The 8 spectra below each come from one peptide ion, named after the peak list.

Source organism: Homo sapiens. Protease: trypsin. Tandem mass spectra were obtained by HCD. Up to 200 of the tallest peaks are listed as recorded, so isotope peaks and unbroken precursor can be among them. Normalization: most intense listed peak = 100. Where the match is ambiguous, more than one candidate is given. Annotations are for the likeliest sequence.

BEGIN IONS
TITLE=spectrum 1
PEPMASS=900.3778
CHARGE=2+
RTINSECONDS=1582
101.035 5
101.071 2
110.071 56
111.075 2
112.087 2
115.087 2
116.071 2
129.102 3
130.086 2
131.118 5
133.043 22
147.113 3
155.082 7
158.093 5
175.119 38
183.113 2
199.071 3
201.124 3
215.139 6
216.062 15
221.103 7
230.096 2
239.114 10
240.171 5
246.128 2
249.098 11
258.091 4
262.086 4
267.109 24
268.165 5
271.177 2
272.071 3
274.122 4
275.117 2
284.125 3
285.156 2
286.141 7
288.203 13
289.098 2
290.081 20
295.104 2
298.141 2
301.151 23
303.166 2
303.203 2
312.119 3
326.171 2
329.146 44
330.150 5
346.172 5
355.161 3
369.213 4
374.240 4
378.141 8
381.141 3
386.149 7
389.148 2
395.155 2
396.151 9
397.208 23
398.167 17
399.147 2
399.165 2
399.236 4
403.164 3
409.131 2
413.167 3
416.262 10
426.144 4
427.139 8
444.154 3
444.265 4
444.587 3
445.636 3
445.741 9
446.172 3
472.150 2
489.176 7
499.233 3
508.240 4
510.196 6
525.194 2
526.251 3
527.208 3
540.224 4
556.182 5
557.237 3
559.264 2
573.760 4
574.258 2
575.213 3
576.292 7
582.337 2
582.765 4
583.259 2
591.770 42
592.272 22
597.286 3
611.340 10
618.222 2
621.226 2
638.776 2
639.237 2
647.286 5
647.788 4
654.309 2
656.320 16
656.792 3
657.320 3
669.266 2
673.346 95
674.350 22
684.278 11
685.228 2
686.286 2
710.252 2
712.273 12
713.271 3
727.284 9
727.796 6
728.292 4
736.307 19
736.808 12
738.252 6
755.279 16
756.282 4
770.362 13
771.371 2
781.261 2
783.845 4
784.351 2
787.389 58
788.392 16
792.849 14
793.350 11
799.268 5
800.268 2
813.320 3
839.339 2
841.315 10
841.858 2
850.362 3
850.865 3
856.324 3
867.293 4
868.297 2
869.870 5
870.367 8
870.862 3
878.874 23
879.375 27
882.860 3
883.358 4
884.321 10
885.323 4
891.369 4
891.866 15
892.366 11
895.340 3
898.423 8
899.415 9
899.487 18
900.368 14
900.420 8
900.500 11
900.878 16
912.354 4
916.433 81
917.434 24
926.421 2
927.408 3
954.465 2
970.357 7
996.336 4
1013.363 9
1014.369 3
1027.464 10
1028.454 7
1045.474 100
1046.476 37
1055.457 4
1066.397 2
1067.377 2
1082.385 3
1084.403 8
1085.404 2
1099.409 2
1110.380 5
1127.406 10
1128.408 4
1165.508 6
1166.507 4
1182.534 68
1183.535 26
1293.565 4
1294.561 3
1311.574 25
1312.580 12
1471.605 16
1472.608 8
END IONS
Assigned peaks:
175.119	y1 +R
288.203	y2 +L
416.262	y3 +Q
576.292	y4 +C[+57.0215]
673.346	y5 +P
787.389	y6 +N
916.433	y7 +E
1045.474	y8 +E
1182.534	y9 +H
591.770	y9++
1311.574	y10 +E
1471.605	y11 +C[+57.0215]
736.307	y11++
792.849	y12++ +L
850.362	y13++ +D
101.035	b1 +[+43.0058]-G
216.062	b2 +D
329.146	b3 +L
489.176	b4 +C[+57.0215]
618.222	b5 +E
755.279	b6 +H
884.321	b7 +E
1013.363	b8 +E
1127.406	b9 +N
813.320	b13++
158.093	y1-NH3
271.177	y2-NH3
399.236	y3-NH3
559.264	y4-NH3
656.320	y5-NH3
770.362	y6-NH3
898.423	y7-H2O
1027.464	y8-H2O
1028.454	y8-NH3
1165.508	y9-NH3
582.765	y9-H2O++
583.259	y9-NH3++
1293.565	y10-H2O
647.286	y10-H2O++
727.796	y11-NH3++
783.845	y12-H2O++
1110.380	b9-NH3
301.151	a3
727.284	a6
856.324	a7
1099.409	a9
891.369	prec-H2O++
891.866	prec-NH3++
230.096	int PC[+57.0215]-CO
239.114	int EH-CO
246.128	int LC[+57.0215]-CO
249.098	int EH-H2O
258.091	int PC[+57.0215]
262.086	int C[+57.0215]E-CO
267.109	int EH
272.071	int C[+57.0215]E-H2O
274.122	int LC[+57.0215]
289.098	int C[+57.0215]Q
290.081	int C[+57.0215]E
378.141	int EHE-H2O
386.149	int PC[+57.0215]Q
389.148	int DLC[+57.0215]
396.151	int EHE
403.164	int LC[+57.0215]E
409.131	int C[+57.0215]EH-H2O
427.139	int C[+57.0215]EH
499.233	int PC[+57.0215]QL
510.196	int HEEN
525.194	int EHEE
540.224	int LC[+57.0215]EH
556.182	int C[+57.0215]EHE
101.071	immonium Q
110.071	immonium H
112.087	immonium R-NH3
133.043	immonium C(cam)
111.075	immonium H M+1
330.150	b3 M+1
592.272	y9++ M+1
647.788	y10-H2O++ M+1
657.320	y5-NH3 M+1
674.350	y5 M+1
728.292	y11-NH3++ M+1
736.808	y11++ M+1
756.282	b6 M+1
771.371	y6-NH3 M+1
784.351	y12-H2O++ M+1
788.392	y6 M+1
793.350	y12++ M+1
850.865	y13++ M+1
885.323	b7 M+1
892.366	prec-NH3++ M+1
917.434	y7 M+1
1014.369	b8 M+1
1046.476	y8 M+1
1128.408	b9 M+1
1166.507	y9-NH3 M+1
1183.535	y9 M+1
1294.561	y10-H2O M+1
1312.580	y10 M+1
1472.608	y11 M+1
Likeliest peptide: [+43.0058]-GDLC[+57.0215]EHEENPC[+57.0215]QLR
Chance of being right: 99%
Modified residues: carbamylation on the N-terminus, carbamidomethylation on C4 and carbamidomethylation on C11; Taxon: Homo sapiens

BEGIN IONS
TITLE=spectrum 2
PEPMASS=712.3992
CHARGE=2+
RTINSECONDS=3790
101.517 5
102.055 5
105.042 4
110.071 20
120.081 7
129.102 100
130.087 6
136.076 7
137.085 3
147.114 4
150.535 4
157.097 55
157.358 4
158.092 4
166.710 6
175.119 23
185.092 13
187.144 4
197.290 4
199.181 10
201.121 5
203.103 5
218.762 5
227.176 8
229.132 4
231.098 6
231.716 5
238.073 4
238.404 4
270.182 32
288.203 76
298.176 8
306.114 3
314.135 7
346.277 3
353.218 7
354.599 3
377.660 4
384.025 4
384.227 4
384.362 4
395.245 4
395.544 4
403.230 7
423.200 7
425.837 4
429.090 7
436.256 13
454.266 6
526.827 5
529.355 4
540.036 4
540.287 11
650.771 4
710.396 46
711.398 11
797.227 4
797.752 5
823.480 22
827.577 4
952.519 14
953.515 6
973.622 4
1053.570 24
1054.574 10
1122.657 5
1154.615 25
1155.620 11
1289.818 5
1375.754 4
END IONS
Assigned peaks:
175.119	y1 +R
288.203	y2 +L
403.230	y3 +D
540.287	y4 +H
710.396	y6 +GL
823.480	y7 +I
952.519	y8 +E
1053.570	y9 +T
1154.615	y10 +T
157.097	b1 +[+43.0058]-I
270.182	b2 +L
158.092	y1-NH3
353.218	b3-H2O
454.266	b4-H2O
129.102	a1
185.092	int TT-H2O
203.103	int TT
231.098	int TE
423.200	int GLHD
102.055	immonium E
110.071	immonium H
711.398	y6 M+1
953.515	y8 M+1
1054.574	y9 M+1
1155.620	y10 M+1
Likeliest peptide: [+43.0058]-ILTTEIGLHDLR
Chance of being right: 99%
Modified residues: carbamylation on the N-terminus; Taxon: Homo sapiens

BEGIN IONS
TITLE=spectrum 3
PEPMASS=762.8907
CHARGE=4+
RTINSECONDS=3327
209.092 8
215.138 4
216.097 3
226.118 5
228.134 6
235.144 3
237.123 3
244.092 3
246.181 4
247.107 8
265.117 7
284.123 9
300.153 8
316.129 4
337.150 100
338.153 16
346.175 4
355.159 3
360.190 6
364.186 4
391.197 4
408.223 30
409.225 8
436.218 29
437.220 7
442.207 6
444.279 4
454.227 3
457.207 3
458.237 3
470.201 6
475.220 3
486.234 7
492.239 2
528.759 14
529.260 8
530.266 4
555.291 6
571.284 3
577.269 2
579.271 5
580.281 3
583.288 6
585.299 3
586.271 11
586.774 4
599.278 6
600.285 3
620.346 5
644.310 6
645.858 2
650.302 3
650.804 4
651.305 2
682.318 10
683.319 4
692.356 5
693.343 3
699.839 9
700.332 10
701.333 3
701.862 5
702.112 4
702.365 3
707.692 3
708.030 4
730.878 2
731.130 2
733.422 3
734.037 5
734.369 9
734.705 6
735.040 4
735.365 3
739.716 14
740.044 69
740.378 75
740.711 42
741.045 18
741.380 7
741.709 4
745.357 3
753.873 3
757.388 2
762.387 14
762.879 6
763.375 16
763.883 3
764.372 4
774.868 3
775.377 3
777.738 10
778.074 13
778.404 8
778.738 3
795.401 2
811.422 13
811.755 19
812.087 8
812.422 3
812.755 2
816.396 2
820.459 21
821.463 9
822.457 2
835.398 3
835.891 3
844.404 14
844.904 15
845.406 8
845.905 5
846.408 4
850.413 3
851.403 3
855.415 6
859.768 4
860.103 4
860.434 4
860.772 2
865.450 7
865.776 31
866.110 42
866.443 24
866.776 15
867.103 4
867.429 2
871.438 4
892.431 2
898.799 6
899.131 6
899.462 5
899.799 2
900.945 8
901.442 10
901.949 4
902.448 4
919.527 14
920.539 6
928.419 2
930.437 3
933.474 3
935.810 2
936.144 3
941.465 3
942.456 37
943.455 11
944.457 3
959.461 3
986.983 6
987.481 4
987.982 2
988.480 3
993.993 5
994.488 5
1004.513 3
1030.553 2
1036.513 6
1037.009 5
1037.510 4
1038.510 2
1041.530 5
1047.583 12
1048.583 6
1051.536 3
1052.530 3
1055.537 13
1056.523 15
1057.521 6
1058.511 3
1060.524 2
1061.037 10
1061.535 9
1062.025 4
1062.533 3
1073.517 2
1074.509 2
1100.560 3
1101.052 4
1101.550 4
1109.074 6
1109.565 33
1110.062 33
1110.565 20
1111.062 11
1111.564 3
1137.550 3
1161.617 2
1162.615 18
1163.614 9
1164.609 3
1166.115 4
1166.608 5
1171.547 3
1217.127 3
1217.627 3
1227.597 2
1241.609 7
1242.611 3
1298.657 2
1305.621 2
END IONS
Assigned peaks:
246.181	y2 +VK
620.346	y5 +TC[+57.0215]L
733.422	y6 +L
820.459	y7 +S
919.527	y8 +V
1047.583	y9 +Q
1162.615	y10 +N[+0.9840]
645.858	y11++ +K
1061.037	y18++
707.692	y18+++
1109.565	y19++ +P
740.044	y19+++
1166.115	y20++ +L
777.738	y20+++
811.422	y21+++ +T
865.776	y22+++ +Y
898.799	y23+++ +V
355.159	b3 +EPQ
454.227	b4 +V
1030.553	y9-NH3
1052.530	y18-NH3++
1100.560	y19-H2O++
209.092	b2-H2O
337.150	b3-H2O
436.218	b4-H2O
599.278	b5-H2O
700.332	b6-H2O
215.138	int TL
216.097	int N[+0.9840]Q-CO
226.118	int PQ
228.134	int QV
237.123	int YT-CO
244.092	int N[+0.9840]Q
247.107	int YT-H2O
265.117	int YT
346.175	int VYT-H2O
364.186	int VYT
391.197	int QVY
338.153	b3-H2O M+1
437.220	b4-H2O M+1
600.285	b5-H2O M+1
701.333	b6-H2O M+1
708.030	y18+++ M+1
740.378	y19+++ M+1
740.711	y19+++ M+2
741.045	y19+++ M+3
778.074	y20+++ M+1
778.404	y20+++ M+2
778.738	y20+++ M+3
811.755	y21+++ M+1
812.087	y21+++ M+2
812.422	y21+++ M+3
821.463	y7 M+1
866.110	y22+++ M+1
866.443	y22+++ M+2
866.776	y22+++ M+3
899.131	y23+++ M+1
899.462	y23+++ M+2
899.799	y23+++ M+3
1048.583	y9 M+1
1061.535	y18++ M+1
1110.062	y19++ M+1
1110.565	y19++ M+2
1111.062	y19++ M+3
1163.614	y10 M+1
1164.609	y10 M+2
1166.608	y20++ M+1
Likeliest peptide: EPQVYTLPPSREEMTKN[+0.9840]QVSLTC[+57.0215]LVK
Chance of being right: 90%
Other candidates: EPQVYTLPPSREEMTKNQ[+0.9840]VSLTC[+57.0215]LVK, 10%
Localization is not certain.
Modified residues: deamidation on N17 and carbamidomethylation on C23

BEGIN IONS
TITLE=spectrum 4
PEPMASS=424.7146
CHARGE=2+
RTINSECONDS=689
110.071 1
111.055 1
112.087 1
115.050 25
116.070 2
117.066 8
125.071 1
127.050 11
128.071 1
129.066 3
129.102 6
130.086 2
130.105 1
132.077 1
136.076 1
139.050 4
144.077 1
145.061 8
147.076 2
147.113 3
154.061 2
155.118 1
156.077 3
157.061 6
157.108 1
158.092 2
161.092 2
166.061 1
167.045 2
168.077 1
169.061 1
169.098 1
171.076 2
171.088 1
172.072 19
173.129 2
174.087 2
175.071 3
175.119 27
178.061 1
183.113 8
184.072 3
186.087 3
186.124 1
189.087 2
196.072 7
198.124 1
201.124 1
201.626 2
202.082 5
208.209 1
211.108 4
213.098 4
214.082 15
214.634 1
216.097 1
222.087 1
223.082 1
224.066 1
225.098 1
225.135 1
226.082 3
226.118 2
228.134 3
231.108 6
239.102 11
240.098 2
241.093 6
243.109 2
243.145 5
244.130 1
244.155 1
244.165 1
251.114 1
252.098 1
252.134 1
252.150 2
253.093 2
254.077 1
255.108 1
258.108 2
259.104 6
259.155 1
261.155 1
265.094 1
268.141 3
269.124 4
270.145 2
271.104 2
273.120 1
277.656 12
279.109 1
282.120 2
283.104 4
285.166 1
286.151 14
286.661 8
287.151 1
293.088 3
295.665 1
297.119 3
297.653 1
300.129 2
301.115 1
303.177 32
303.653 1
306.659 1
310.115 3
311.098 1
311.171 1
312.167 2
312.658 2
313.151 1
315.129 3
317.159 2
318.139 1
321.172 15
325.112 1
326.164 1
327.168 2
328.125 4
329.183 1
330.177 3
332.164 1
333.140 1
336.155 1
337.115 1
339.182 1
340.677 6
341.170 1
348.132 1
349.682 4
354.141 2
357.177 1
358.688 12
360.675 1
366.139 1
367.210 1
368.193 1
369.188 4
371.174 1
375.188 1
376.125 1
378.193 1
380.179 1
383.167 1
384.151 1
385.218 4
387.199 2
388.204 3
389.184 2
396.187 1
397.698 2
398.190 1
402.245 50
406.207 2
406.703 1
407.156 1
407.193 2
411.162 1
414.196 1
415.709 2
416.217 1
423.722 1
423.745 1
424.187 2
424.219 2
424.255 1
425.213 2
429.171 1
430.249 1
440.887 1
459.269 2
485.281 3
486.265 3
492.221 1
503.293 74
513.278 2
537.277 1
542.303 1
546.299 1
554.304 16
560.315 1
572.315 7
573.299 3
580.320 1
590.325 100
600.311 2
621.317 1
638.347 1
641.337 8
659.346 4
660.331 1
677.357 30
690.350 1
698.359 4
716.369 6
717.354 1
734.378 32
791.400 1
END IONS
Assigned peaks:
175.119	y1 +R
303.177	y2 +Q
402.245	y3 +V
503.293	y4 +T
252.150	y4++
590.325	y5 +S
295.665	y5++
677.357	y6 +S
339.182	y6++
734.378	y7 +G
791.400	y8 +G
115.050	b2 +GG
172.072	b3 +G
259.104	b4 +S
157.108	y1-H2O
158.092	y1-NH3
285.166	y2-H2O
286.151	y2-NH3
385.218	y3-NH3
485.281	y4-H2O
486.265	y4-NH3
243.145	y4-H2O++
572.315	y5-H2O
573.299	y5-NH3
286.661	y5-H2O++
659.346	y6-H2O
660.331	y6-NH3
330.177	y6-H2O++
716.369	y7-H2O
717.354	y7-NH3
358.688	y7-H2O++
387.199	y8-H2O++
154.061	b3-H2O
241.093	b4-H2O
328.125	b5-H2O
429.171	b6-H2O
144.077	a3
231.108	a4
415.709	prec-H2O++
117.066	int GS-CO
127.050	int GS-H2O
145.061	int GS
147.076	int SS-CO
157.061	int SS-H2O
161.092	int ST-CO
171.076	int ST-H2O
173.129	int TV-CO
175.071	int SS
183.113	int TV-H2O
184.072	int GGS-H2O
189.087	int ST
201.124	int TV
202.082	int GGS
228.134	int VQ
311.171	int TVQ-H2O
329.183	int TVQ
333.140	int GSST
375.188	int SSTV
112.087	immonium R-NH3
287.151	y2-NH3 M+1
Likeliest peptide: GGGSSTVQR
Chance of being right: 99%
Modified residues: none; Taxon: Homo sapiens

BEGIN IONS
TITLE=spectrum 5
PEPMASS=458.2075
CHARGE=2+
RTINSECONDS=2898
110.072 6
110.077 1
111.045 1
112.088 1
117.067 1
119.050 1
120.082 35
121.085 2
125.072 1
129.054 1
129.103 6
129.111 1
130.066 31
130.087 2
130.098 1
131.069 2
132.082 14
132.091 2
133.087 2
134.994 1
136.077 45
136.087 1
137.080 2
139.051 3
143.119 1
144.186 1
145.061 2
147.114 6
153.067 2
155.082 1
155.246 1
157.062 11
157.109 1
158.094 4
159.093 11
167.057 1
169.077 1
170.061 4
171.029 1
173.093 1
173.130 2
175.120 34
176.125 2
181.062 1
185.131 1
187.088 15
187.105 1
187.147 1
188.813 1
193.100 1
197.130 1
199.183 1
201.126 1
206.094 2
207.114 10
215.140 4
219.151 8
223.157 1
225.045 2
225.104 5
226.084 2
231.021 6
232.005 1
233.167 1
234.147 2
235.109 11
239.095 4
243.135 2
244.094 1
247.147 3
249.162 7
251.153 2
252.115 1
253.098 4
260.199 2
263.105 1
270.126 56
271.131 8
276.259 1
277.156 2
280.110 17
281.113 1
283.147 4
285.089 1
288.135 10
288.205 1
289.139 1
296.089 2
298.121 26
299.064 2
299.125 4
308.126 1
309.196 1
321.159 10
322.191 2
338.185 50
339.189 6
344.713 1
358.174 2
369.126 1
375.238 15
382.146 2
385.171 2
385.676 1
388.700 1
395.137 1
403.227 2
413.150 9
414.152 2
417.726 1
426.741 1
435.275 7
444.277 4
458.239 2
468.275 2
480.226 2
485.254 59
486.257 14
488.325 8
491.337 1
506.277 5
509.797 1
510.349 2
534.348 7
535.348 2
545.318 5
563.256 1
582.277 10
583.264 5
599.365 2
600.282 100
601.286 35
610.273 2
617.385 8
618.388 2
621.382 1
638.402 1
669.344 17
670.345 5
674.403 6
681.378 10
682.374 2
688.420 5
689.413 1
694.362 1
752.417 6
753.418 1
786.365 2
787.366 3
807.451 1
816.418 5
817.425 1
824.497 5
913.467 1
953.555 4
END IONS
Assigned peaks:
175.120	y1 +R
338.185	y2 +Y
485.254	y3 +F
600.282	y4 +D
786.365	y5 +W
157.109	y1-H2O
158.094	y1-NH3
321.159	y2-NH3
582.277	y4-H2O
385.171	y5-NH3++
298.121	b2-H2O
413.150	b3-H2O
288.135	a2
235.109	int DF-CO
263.105	int DF
112.088	immonium R-NH3
120.082	immonium F
136.077	immonium Y
159.093	immonium W
121.085	immonium F M+1
137.080	immonium Y M+1
176.125	y1 M+1
289.139	a2 M+1
299.125	b2-H2O M+1
339.189	y2 M+1
385.676	y5-NH3++ M+1
414.152	b3-H2O M+1
486.257	y3 M+1
601.286	y4 M+1
Likeliest peptide: EWDFYR
Chance of being right: 99%
Modified residues: none; Taxon: Homo sapiens

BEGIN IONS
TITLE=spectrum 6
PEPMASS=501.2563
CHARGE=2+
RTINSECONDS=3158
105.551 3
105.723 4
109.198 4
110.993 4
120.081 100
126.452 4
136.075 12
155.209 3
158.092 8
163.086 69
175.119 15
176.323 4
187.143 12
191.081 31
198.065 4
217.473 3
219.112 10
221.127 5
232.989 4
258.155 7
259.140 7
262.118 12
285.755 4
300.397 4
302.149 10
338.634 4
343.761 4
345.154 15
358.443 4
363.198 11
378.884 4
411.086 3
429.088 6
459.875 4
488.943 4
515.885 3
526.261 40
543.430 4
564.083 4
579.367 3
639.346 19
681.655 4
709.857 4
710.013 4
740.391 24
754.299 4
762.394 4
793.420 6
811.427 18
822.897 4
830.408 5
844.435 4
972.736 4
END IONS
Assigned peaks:
175.119	y1 +R
363.198	y3 +ST
526.261	y4 +Y
639.346	y5 +L
740.391	y6 +T
811.427	y7 +A
191.081	b1 +[+43.0058]-F
262.118	b2 +A
158.092	y1-NH3
258.155	y2-H2O
259.140	y2-NH3
793.420	y7-H2O
345.154	b3-H2O
163.086	a1
120.081	immonium F
136.075	immonium Y
Likeliest peptide: [+43.0058]-FATLYSTR
Chance of being right: 99%
Modified residues: carbamylation on the N-terminus; Taxon: Homo sapiens

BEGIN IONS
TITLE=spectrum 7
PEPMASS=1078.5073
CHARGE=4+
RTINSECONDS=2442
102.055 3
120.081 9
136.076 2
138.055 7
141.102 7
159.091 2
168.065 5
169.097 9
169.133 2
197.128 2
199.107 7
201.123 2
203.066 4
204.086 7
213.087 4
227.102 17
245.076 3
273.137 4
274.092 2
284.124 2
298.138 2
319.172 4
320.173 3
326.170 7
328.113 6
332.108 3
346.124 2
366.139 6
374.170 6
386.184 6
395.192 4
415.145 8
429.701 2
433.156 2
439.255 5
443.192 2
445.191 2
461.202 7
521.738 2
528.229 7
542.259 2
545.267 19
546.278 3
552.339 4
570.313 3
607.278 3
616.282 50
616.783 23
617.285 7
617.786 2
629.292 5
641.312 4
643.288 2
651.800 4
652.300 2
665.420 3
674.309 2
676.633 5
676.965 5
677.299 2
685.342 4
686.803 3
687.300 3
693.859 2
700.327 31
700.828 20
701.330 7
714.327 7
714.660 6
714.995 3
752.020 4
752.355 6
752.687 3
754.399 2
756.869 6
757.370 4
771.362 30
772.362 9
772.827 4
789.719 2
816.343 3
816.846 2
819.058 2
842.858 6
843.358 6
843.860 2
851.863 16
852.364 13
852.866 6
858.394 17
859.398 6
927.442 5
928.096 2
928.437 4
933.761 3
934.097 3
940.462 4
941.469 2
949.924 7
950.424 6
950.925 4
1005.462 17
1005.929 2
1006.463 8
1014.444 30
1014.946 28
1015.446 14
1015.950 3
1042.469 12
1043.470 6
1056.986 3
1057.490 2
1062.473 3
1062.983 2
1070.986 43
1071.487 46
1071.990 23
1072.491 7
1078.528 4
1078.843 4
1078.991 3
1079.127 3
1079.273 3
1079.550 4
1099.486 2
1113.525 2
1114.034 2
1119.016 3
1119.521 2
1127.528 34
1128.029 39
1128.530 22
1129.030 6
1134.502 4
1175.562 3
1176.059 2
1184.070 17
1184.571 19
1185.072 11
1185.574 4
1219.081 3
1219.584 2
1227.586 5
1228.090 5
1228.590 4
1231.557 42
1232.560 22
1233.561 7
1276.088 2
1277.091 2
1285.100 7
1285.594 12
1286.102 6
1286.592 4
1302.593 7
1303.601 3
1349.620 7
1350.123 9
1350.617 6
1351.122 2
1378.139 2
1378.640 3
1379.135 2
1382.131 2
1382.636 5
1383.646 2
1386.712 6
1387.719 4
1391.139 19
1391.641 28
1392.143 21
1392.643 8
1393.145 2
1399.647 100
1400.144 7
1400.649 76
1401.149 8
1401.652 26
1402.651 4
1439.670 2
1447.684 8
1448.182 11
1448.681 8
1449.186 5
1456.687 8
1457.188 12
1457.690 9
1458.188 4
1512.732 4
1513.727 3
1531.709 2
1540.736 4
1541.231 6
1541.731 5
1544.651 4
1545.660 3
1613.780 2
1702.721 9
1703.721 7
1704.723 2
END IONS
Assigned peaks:
319.172	y3 +SGR
545.267	y5 +PE
273.137	y5++
674.309	y6 +E
771.362	y7 +P
386.184	y7++
858.394	y8 +S
429.701	y8++
1005.462	y9 +F
1134.502	y10 +E
1231.557	y11 +P
616.282	y11++
1302.593	y12 +A
651.800	y12++
1399.647	y13 +P
700.327	y13++
1512.732	y14 +L
756.869	y14++
1613.780	y15 +T
570.313	b4
685.342	b5 +D
927.442	b7 +NQ
1042.469	b8 +N[+0.9840]
521.738	b8++
1099.486	b9 +G
643.288	b10++ +W
686.803	b11++ +S
1544.651	b13 +GD
772.827	b13++
816.343	b14++ +S
1702.721	b15 +A
851.863	b15++
949.924	b17++ +PV
1014.444	b18++ +E
676.633	b18+++
1070.986	b19++ +L
714.327	b19+++
1127.528	b20++ +I
752.020	b20+++
1184.070	b21++ +L
789.719	b21+++
1227.586	b22++ +S
1285.100	b23++ +D
1349.620	b24++ +E
933.761	b25+++ +T
1456.687	b26++ +L
1540.736	b28++ +PA
607.278	y11-H2O++
842.858	b15-H2O++
1005.929	b18-NH3++
1062.473	b19-NH3++
1119.016	b20-NH3++
1175.562	b21-NH3++
1219.081	b22-NH3++
1276.088	b23-H2O++
1391.139	b25-H2O++
1447.684	b26-H2O++
141.102	int AP-CO
169.097	int AP
169.133	int PV-CO
197.128	int PV
199.107	int PE-CO
201.123	int LS
203.066	int DS
227.102	int PE
245.076	int DE
298.138	int APE
326.170	int PVE
328.113	int DET-H2O
332.108	int SDE
346.124	int DET
374.170	int PEF
395.192	int PAPE
433.156	int SDET
439.255	int PVEL
445.191	int LSDE
461.202	int PEFS
542.259	int PAPEF
552.339	int PVELI
629.292	int PAPEFS
665.420	int PVELIL
687.300	int PEFSPE
102.055	immonium E
120.081	immonium F
136.076	immonium Y
159.091	immonium W
616.783	y11++ M+1
617.285	y11++ M+2
617.786	y11++ M+3
652.300	y12++ M+1
676.965	b18+++ M+1
677.299	b18+++ M+2
700.828	y13++ M+1
701.330	y13++ M+2
714.660	b19+++ M+1
714.995	b19+++ M+2
752.355	b20+++ M+1
752.687	b20+++ M+2
757.370	y14++ M+1
772.362	y7 M+1
816.846	b14++ M+1
843.358	b15-H2O++ M+1
843.860	b15-H2O++ M+2
852.364	b15++ M+1
852.866	b15++ M+2
859.398	y8 M+1
934.097	b25+++ M+1
950.424	b17++ M+1
950.925	b17++ M+2
1006.463	y9 M+1
1014.946	b18++ M+1
1015.446	b18++ M+2
1015.950	b18++ M+3
1043.470	b8 M+1
1062.983	b19-NH3++ M+1
1071.487	b19++ M+1
1071.990	b19++ M+2
1072.491	b19++ M+3
1119.521	b20-NH3++ M+1
1128.029	b20++ M+1
1128.530	b20++ M+2
1129.030	b20++ M+3
1176.059	b21-NH3++ M+1
1184.571	b21++ M+1
1185.072	b21++ M+2
1185.574	b21++ M+3
1219.584	b22-NH3++ M+1
1228.090	b22++ M+1
1228.590	b22++ M+2
1232.560	y11 M+1
1233.561	y11 M+2
1285.594	b23++ M+1
1286.102	b23++ M+2
1303.601	y12 M+1
1350.123	b24++ M+1
1350.617	b24++ M+2
1351.122	b24++ M+3
1391.641	b25-H2O++ M+1
1392.143	b25-H2O++ M+2
1392.643	b25-H2O++ M+3
1400.649	y13 M+1
1401.652	y13 M+2
1402.651	y13 M+3
1448.182	b26-H2O++ M+1
1448.681	b26-H2O++ M+2
1449.186	b26-H2O++ M+3
1457.188	b26++ M+1
1457.690	b26++ M+2
1458.188	b26++ M+3
1513.727	y14 M+1
1541.231	b28++ M+1
1541.731	b28++ M+2
1545.660	b13 M+1
1703.721	b15 M+1
1704.723	b15 M+2
Likeliest peptide: YRLHDNQN[+0.9840]GWSGDSAPVELILSDETLPAPEFSPEPESGR
Chance of being right: 98%
Modified residues: deamidation on N8; Taxon: Homo sapiens

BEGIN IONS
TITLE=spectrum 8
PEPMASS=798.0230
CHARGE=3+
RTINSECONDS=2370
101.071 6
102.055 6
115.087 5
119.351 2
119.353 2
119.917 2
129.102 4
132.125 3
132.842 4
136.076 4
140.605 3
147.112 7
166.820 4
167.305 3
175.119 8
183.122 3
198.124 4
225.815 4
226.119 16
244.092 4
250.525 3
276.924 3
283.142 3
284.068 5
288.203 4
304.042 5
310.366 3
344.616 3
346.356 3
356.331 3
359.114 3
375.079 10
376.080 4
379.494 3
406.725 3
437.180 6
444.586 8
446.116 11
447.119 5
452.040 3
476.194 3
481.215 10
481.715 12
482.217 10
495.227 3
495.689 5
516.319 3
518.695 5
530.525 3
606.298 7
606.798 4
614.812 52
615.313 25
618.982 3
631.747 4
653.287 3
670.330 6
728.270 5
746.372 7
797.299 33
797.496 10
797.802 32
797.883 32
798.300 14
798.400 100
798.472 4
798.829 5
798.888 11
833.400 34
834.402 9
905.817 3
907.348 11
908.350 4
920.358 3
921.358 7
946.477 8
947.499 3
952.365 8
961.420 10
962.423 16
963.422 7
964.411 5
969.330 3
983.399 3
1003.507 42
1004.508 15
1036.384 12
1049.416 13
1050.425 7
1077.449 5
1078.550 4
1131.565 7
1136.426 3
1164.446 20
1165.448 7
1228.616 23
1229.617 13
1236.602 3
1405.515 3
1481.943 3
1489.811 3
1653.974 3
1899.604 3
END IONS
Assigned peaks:
175.119	y1 +R
288.203	y2 +L
516.319	y4 +DI
746.372	y6 +DD
833.400	y7 +S
946.477	y8 +L
1003.507	y9 +G
1131.565	y10 +Q
1228.616	y11 +P
614.812	y11++
437.180	b4
907.348	b8
1036.384	b9 +E
518.695	b9++
1164.446	b10 +Q
606.298	y11-NH3++
670.330	y12-NH3++
198.124	int QP-CO
226.119	int QP
283.142	int PQG
728.270	int PEDEEQ
101.071	immonium Q
102.055	immonium E
606.798	y11-NH3++ M+1
615.313	y11++ M+1
834.402	y7 M+1
908.350	b8 M+1
1004.508	y9 M+1
1165.448	b10 M+1
1229.617	y11 M+1
Likeliest peptide: DPHSPEDEEQPQGLSDDDILR
Chance of being right: 99%
Modified residues: none; Taxon: Homo sapiens